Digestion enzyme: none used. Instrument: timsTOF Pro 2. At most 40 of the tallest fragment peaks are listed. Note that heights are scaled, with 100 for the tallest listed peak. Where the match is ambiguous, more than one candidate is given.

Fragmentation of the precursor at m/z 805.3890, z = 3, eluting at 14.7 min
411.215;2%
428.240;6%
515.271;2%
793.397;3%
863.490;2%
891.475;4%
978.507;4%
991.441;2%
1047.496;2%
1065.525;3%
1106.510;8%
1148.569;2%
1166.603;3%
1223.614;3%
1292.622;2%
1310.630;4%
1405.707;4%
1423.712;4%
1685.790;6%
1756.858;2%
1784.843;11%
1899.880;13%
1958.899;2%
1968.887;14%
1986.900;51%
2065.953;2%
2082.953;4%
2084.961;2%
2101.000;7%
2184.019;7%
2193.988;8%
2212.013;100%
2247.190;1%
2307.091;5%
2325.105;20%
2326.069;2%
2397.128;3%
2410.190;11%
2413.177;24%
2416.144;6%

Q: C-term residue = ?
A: Alanine, written A.

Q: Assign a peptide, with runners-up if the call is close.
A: SPRHLSNVSSTGSIDM[+15.9949]VDSPQLA
Assignment confidence: confident, 99%

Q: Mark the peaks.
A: y4-NH3 411.215 | y4 428.240 | y5 515.271 | a8 863.490 | b8 891.475 | b9 978.507 | y9 991.441 | b10 1065.525 | b21 2+ 1106.510 | b11-H2O 1148.569 | b11 1166.603 | b12 1223.614 | b13-H2O 1292.622 | b13 1310.630 | b14-H2O 1405.707 | b14 1423.712 | b16 1685.790 | a17 1756.858 | b17 1784.843 | b18 1899.880 | a19 1958.899 | b19-H2O 1968.887 | b19 1986.900 | b20-H2O 2065.953 | a21 2184.019 | b21-H2O 2193.988 | b21 2212.013 | b22-H2O 2307.091 | b22 2325.105

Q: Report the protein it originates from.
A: Microtubule-associated protein tau (Mapt, P19332), residues 715 to 737; it is shared, with other genes numbering 1.

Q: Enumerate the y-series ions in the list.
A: y4, y5 and y9.

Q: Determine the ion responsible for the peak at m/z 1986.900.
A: The signal at m/z 1986.900 is annotated b19: the first 19 residues (SPRHLSNVSSTGSIDMVDS), charge 1+.